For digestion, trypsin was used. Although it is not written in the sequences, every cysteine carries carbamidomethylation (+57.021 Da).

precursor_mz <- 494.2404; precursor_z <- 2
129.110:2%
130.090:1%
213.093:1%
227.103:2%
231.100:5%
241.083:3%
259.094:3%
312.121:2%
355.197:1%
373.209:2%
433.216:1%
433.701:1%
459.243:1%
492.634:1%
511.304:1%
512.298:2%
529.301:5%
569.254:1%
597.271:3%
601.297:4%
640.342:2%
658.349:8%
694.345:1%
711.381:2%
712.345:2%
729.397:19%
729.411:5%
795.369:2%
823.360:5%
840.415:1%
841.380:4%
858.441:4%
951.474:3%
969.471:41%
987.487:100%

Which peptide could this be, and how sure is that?
EEAERPEK
Est. probability: 99%
Also possible: none

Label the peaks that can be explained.
231.100 = a2, 241.083 = b2-H2O, 259.094 = b2, 312.121 = b3-H2O, 355.197 = y3-H2O, 373.209 = y3, 511.304 = y4-H2O, 529.301 = y4, 597.271 = b5-H2O, 640.342 = y5-H2O, 658.349 = y5, 711.381 = y6-H2O, 712.345 = b6, 729.397 = y6, 823.360 = b7-H2O, 840.415 = y7-H2O, 841.380 = b7, 858.441 = y7, 987.487 = parent